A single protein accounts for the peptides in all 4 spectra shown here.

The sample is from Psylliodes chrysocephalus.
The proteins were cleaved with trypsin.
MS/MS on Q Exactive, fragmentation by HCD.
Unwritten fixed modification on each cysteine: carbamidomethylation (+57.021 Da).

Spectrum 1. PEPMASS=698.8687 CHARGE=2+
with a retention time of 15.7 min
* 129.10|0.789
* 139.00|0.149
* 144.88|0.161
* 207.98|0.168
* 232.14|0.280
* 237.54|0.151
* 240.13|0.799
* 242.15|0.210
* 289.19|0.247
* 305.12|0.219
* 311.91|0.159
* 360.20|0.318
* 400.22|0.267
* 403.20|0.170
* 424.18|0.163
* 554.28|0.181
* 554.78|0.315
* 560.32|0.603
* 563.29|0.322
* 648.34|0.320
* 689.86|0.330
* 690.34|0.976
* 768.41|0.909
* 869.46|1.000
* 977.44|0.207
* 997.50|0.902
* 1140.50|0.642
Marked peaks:
- 232.14: y2 +GR
- 360.20: y3 +Q
- 560.32: y5 +TV
- 768.41: y7 +AH
- 869.46: y8 +T
- 997.50: y9 +Q
- 563.29: y10++ +Q
- 648.34: y12++ +GL
- 400.22: b4
- 554.28: y10-H2O++
- 554.78: y10-NH3++
- 689.86: parent-H2O++
- 690.34: parent-NH3++
- 242.15: internal LQ
Candidates: {"TGLQQTAHTVQGR": "very strong"}

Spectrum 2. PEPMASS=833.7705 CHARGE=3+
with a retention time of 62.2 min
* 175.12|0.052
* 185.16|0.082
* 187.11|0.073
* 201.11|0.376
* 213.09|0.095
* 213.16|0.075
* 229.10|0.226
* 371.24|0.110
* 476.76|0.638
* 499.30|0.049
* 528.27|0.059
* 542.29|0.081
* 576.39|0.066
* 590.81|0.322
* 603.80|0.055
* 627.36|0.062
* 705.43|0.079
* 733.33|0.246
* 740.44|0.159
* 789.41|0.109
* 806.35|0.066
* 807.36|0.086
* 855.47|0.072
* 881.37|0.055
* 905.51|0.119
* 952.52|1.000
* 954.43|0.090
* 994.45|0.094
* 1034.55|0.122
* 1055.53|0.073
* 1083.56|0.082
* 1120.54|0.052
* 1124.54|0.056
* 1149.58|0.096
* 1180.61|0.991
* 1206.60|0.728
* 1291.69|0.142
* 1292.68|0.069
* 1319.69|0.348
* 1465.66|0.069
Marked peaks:
- 175.12: y1 +R
- 371.24: y3 +PV
- 499.30: y4 +Q
- 627.36: y5 +Q
- 740.44: y6 +L
- 855.47: y7 +D
- 952.52: y8 +P
- 476.76: y8++
- 1083.56: y9 +M
- 542.29: y9++
- 1180.61: y10 +P
- 590.81: y10++
- 213.16: b2 +LV
- 576.39: b5 +ILH
- 705.43: b6 +E
- 905.51: b8 +EA
- 1034.55: b9 +E
- 1149.58: b10 +D
- 1206.60: b11 +G
- 603.80: b11++
- 1319.69: b12 +I
- 185.16: a2
- 1291.69: a12
- 201.11: internal PM-CO
- 213.09: internal PD
- 229.10: internal PM
Candidates: {"LVILHEEAEDGIPMPDLQQPVR": "very strong"}

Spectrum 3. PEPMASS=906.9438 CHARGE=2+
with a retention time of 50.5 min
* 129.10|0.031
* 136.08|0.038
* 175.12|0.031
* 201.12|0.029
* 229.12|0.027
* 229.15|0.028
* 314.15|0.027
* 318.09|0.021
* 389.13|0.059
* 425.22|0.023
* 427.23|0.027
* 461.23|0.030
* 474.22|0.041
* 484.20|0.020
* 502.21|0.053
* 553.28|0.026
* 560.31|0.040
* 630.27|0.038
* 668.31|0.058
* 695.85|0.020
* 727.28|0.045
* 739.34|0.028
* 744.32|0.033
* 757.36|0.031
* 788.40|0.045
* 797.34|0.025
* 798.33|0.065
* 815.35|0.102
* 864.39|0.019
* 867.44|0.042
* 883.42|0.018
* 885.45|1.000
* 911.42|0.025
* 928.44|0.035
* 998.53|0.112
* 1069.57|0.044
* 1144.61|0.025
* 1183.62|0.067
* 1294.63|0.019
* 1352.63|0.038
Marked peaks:
- 461.23: y4
- 560.31: y5 +V
- 788.40: y7 +PM
- 885.45: y8 +P
- 998.53: y9 +I
- 1069.57: y10 +A
- 1183.62: y11 +N
- 389.13: b4
- 502.21: b5 +L
- 630.27: b6 +Q
- 744.32: b7 +N
- 815.35: b8 +A
- 928.44: b9 +I
- 129.10: y1-H2O
- 201.12: y2-NH3
- 867.44: y8-H2O
- 1294.63: y12-NH3
- 484.20: b5-H2O
- 727.28: b7-NH3
- 797.34: b8-H2O
- 798.33: b8-NH3
- 911.42: b9-NH3
- 474.22: a5
- 229.12: internal DL
- 314.15: internal QNA
- 318.09: internal SDD
- 425.22: internal PPMV
- 427.23: internal LQNA
- 553.28: internal PPMVQ
- 668.31: internal PPMVQD
Candidates: {"ASDDLQNAIPPMVQDAK": "very strong"}

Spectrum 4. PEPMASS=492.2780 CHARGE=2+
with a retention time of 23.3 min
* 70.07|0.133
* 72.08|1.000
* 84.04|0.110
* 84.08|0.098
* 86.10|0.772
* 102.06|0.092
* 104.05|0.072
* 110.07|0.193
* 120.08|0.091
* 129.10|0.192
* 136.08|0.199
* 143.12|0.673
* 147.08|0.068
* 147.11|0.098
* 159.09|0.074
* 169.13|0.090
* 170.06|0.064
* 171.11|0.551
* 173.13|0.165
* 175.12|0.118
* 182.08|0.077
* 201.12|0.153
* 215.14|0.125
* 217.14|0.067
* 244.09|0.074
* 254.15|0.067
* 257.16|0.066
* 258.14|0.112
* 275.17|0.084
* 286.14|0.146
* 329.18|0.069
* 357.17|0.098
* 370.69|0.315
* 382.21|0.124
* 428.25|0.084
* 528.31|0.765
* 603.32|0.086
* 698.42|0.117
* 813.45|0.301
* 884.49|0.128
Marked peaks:
- 147.11: y1 +K
- 275.17: y2 +Q
- 528.31: y5 +PGV
- 698.42: y7 +GL
- 813.45: y8 +D
- 884.49: y9 +A
- 171.11: b2 +VA
- 286.14: b3 +D
- 129.10: y1-H2O
- 257.16: y2-H2O
- 143.12: a2
- 258.14: a3
- 244.09: internal ADG
- 254.15: internal PGV
- 357.17: internal ADGL
- 382.21: internal PGVQ
- 70.07: imm P
- 72.08: imm V
- 84.04: imm Q-NH3
- 84.08: imm K-NH3
- 86.10: imm L/I
Candidates: {"VADGLPGVQK": "very strong"}

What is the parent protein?
Vinculin (PSYICH_LOCUS3225, A0A9P0G8R2).

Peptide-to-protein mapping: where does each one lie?
LVILHEEAEDGIPMPDLQQPVR (23-44), TGLQQTAHTVQGR (376-388), VADGLPGVQK (421-430), ASDDLQNAIPPMVQDAK (679-695).

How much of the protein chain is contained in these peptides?
62 of 1021 residues, which is 6%.